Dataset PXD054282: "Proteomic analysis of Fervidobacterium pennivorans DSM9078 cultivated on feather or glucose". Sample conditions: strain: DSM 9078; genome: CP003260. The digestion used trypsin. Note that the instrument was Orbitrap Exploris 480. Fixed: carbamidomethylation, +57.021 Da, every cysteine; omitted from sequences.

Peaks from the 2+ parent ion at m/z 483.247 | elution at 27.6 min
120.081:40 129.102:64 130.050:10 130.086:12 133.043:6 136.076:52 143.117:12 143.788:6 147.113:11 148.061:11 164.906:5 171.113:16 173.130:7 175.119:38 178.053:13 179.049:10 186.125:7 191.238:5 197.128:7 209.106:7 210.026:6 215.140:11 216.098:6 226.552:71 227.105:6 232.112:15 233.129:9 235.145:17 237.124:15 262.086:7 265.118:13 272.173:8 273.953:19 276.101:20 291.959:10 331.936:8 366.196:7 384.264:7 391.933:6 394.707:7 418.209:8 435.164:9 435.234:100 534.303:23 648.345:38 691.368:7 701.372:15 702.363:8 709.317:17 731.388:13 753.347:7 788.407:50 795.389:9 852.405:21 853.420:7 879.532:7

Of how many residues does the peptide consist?
8 residues long.

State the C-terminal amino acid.
Arginine [R].

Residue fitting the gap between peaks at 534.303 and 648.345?
Delta = 114.042; match: asparagine (N) (residue mass 114.043).

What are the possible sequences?
LGM[Oxidation]NVPYR (almost certain)

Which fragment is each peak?
y1+: 175.119
y3+: 435.234
y4+: 534.303
y5+: 648.345
y6+: 795.389
y7+: 852.405
b2+: 171.113
y3-NH3+: 418.209
y6-CH4SO+: 731.388
y7-CH4SO+: 788.407
a2+: 143.117
imm. Y: 136.076

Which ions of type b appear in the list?
b2.

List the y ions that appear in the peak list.
y1, y3, y4, y5, y6 and y7.

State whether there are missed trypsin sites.
None.